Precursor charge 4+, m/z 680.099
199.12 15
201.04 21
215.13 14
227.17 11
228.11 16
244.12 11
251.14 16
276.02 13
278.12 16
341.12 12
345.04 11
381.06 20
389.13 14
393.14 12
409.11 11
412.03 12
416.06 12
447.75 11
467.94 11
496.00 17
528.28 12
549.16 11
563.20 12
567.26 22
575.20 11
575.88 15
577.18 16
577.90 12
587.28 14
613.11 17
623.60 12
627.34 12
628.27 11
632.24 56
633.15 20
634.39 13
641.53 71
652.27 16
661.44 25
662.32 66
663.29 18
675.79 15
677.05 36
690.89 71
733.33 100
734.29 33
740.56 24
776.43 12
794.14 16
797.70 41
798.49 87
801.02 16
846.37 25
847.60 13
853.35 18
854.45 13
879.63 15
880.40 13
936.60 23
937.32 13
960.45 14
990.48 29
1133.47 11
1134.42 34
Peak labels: 276.02 [y_2 +EK], 389.13 [y_3 +L], 575.20 [y_4 +W], 632.24 [y_5 +G], 733.33 [y_6 +T], 846.37 [y_7 +I], 960.45 [y_8 +N], 201.04 [b_2 +AE], 409.11 [b_4 +AH], 627.34 [b_6 +FA], 853.35 [b_8 +LI], 990.48 [b_9 +H], 496.00 [b_9 2+], 641.53 [b_12 2+ +YAG], 690.89 [b_13 2+ +V], 740.56 [b_14 2+ +V], 797.70 [b_15 2+ +D], 879.63 [b_16 2+ +Y], 936.60 [b_17 2+ +N], 662.32 [b_18 3+ +I], 244.12 [a_3], 675.79 [p-H2O 4+], 633.15 [y_5 iso1], 734.29 [y_6 iso1], 854.45 [b_8 iso1]
First choice: AEAHFALIHYAGVVDYNITGWLEK - 99%
Monoisotopic mass: 2716.3649 Da | Explained intensity: 53% | From protein: Myosin-2 (MYH2, Q9UKX2) | Position in protein: 576-599 | Species: Homo sapiens | Measured neutral mass: 2716.367 Da

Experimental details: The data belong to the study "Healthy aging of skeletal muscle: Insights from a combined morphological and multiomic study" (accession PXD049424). Derived from Homo sapiens. The sample: material: skeletal muscle biopsy; clinical group: healthy (no neuromuscular disorder); extract: whole tissue protein lysate, tryptic digest. Protease used: trypsin. The mass spectrometer used was Orbitrap Fusion Lumos, with HCD as the fragmentation method. Fragments were measured at unit resolution, so match them within 0.5 m/z.